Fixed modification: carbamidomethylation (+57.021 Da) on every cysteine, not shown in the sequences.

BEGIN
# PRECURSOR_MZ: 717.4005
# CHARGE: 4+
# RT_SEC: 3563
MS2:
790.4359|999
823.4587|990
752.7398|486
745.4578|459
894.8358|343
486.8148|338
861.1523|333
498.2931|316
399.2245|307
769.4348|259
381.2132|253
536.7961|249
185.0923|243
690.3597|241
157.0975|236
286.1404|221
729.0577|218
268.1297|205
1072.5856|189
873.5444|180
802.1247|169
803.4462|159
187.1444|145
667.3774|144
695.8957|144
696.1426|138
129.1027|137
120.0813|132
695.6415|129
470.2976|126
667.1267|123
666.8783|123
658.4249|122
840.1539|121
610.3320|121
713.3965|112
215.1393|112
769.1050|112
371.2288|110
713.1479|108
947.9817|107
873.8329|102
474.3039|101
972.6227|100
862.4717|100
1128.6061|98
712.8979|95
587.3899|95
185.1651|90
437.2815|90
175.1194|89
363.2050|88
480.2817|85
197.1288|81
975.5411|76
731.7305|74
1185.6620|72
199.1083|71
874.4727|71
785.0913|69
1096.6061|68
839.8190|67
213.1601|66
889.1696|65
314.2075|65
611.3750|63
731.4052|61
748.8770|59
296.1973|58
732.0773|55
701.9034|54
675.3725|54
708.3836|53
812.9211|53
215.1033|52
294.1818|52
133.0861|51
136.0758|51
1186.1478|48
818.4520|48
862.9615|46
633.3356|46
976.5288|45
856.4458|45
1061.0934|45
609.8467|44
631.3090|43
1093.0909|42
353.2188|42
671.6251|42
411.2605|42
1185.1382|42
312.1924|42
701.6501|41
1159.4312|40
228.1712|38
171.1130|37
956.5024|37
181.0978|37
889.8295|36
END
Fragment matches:
* 790.4359 = y20^3
* 823.4587 = y21^3
* 752.7398 = y19^3
* 745.4578 = y7
* 894.8358 = y23^3
* 486.8148 = y9^2
* 861.1523 = y22^3
* 498.2931 = b5
* 399.2245 = b4
* 381.2132 = b4-H2O
* 185.0923 = b2
* 157.0975 = a2
* 286.1404 = b3
* 729.0577 = y18^3
* 268.1297 = b3-H2O
* 187.1444 = int TL-CO
* 695.8957 = y24^4 isotope
* 696.1426 = y24^4 2nd isotope
* 695.6415 = y24^4
* 470.2976 = a5
* 658.4249 = y6
* 713.3965 = p-NH3^4 isotope
* 215.1393 = int TL
* 371.2288 = a4
* 713.1479 = p-NH3^4
* 947.9817 = b16^2
* 474.3039 = y4
* 972.6227 = y9
* 1128.6061 = y19^2
* 712.8979 = p-H2O^4
* 587.3899 = y5
* 185.1651 = int LV-CO
* 437.2815 = y8^2
* 175.1194 = y1
* 480.2817 = b5-H2O
* 197.1288 = int TL-H2O
* 199.1083 = int PT
* 1096.6061 = y19-CH4SO^2
* 213.1601 = int LV
* 314.2075 = int TLV
* 611.3750 = b6
* 296.1973 = int TLV-H2O
* 215.1033 = int DV
* 294.1818 = int PTL-H2O
* 136.0758 = imm Y
* 1061.0934 = y18-CH4SO^2
* 609.8467 = y11^2
* 1093.0909 = y18^2
* 411.2605 = int PTLV
* 1185.1382 = y20^2
* 312.1924 = int PTL
* 228.1712 = int VK
* 171.1130 = int PT-CO
* 181.0978 = int PT-H2O
Proposed sequence: SPTLVIAYLM[+15.9949]MRQKMDVKSALSIVR - 0.50 or SPTLVIAYLMM[+15.9949]RQKMDVKSALSIVR - 0.45 or SPTLVIAYLMMRQKM[+15.9949]DVKSALSIVR - 0.05
Too few site-determining ions to place the modification firmly.

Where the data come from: Source organism: Homo sapiens. Peptides were generated by digestion with trypsin. Fragmentation: HCD.